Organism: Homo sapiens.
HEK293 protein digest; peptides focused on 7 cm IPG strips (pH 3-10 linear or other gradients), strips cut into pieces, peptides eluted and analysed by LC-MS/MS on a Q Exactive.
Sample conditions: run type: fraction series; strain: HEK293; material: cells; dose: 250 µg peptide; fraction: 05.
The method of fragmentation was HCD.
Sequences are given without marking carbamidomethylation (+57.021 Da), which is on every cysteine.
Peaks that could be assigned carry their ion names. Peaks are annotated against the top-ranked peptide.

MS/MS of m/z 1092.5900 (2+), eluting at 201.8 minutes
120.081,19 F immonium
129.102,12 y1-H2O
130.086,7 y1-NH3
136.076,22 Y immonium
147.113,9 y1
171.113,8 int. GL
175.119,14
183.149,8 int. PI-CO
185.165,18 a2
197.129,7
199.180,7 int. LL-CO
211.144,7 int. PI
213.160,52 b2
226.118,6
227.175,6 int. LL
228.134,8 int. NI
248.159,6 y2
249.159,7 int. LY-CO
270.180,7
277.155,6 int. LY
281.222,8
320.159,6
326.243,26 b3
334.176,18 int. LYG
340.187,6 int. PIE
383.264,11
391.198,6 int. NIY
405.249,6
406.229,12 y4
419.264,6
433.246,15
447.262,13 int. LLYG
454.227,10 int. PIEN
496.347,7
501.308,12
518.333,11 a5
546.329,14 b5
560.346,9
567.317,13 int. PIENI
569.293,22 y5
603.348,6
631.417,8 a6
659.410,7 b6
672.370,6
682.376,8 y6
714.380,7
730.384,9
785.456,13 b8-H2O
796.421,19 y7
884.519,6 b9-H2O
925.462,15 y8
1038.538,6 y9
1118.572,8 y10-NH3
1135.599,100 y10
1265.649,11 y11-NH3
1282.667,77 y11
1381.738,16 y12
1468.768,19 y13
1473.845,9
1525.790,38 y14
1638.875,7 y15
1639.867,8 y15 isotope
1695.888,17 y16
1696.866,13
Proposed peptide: VLLYGLGSVFPIENIYSATK
Reliability: 0.90
Other possibilities: nothing close
Modifications: none
Molecular formula: C104H162N22O29
Calculated mass: 2183.1878 Da
Mass error: -10.2 ppm
Share of listed intensity explained: 82%
Neutral mass: 2183.165 Da
Residues whose order the peaks leave open: V1-L2, S17-A18